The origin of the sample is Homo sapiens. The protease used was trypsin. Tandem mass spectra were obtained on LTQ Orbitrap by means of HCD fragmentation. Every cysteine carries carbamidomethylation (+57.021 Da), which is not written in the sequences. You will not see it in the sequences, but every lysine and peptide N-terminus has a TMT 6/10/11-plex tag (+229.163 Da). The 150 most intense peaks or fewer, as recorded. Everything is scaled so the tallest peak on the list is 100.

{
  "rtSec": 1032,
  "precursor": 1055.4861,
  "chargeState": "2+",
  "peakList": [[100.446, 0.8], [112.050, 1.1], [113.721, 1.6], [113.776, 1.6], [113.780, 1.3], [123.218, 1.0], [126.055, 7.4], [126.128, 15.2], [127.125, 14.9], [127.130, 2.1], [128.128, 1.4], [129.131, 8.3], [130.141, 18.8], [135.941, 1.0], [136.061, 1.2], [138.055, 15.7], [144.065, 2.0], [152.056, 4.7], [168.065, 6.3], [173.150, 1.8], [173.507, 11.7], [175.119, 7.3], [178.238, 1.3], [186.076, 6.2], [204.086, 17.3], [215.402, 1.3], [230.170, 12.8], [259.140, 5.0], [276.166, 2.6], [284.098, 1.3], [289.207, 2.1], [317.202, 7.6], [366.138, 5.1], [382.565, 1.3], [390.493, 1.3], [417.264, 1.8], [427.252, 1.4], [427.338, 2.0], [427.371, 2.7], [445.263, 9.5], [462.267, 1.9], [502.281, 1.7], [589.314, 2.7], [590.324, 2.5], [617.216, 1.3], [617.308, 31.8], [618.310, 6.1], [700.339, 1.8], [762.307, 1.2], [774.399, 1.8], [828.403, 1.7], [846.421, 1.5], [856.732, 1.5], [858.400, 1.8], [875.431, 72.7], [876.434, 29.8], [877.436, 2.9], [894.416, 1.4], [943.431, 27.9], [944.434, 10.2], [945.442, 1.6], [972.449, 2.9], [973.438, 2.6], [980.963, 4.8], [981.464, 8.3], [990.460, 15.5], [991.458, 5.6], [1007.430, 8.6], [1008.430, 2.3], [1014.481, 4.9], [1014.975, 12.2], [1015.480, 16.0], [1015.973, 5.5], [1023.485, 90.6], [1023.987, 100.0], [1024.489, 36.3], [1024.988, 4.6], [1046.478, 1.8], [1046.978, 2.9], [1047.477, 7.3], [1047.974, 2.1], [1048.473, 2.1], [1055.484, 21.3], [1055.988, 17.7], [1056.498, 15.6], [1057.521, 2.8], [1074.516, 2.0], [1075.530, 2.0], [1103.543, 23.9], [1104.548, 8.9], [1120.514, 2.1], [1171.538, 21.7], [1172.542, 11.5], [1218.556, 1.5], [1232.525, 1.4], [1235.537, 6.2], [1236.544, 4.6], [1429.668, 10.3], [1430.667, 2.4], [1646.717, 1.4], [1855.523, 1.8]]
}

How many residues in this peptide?
17 residues long.

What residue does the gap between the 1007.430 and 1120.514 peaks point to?
For a gap of 113.084, the match is leucine or isoleucine (L/I), with residue mass 113.084.

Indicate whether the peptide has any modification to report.
Yes, the peptide is modified: oxidation on M5 and deamidation on N9.

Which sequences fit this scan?
SQGDM[Oxidation]QDLN[Deamidated]GNNQSVTR [99%]

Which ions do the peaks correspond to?
126.128,tag reporter
127.125,tag reporter
127.130,tag reporter
128.128,tag reporter
129.131,tag reporter
130.141,tag reporter
175.119,y1+
230.170,cleaved tag
259.140,y2-NH3+
276.166,y2+
289.207,a1+
317.202,b1+
417.264,a2+
427.252,b2-H2O+
445.263,b2+
462.267,y4+
502.281,b3+
589.314,a4+
617.308,b4+
618.310,b4+ iso1
828.403,b6-CH4SO+
858.400,y8-NH3+
875.431,y8+
876.434,y8+ iso1
877.436,y8+ iso2
943.431,b7-CH4SO+
944.434,b7-CH4SO+ iso1
945.442,b7-CH4SO+ iso2
972.449,y9-H2O+
973.438,y9-NH3+
990.460,y9+
991.458,y9+ iso1
1007.430,b7+
1008.430,b7+ iso1
1023.485,prec-CH4SO++
1023.987,prec-CH4SO++ iso1
1024.489,prec-CH4SO++ iso2
1024.988,prec-CH4SO++ iso3
1046.478,prec-H2O++
1046.978,prec-NH3++
1055.484,prec++
1055.988,prec++ iso1
1056.498,prec++ iso2
1103.543,y10+
1104.548,y10+ iso1
1120.514,b8+
1171.538,b9-CH4SO+
1172.542,b9-CH4SO+ iso1
1235.537,b9+
1236.544,b9+ iso1
1429.668,y13-CH4SO+
1430.667,y13-CH4SO+ iso1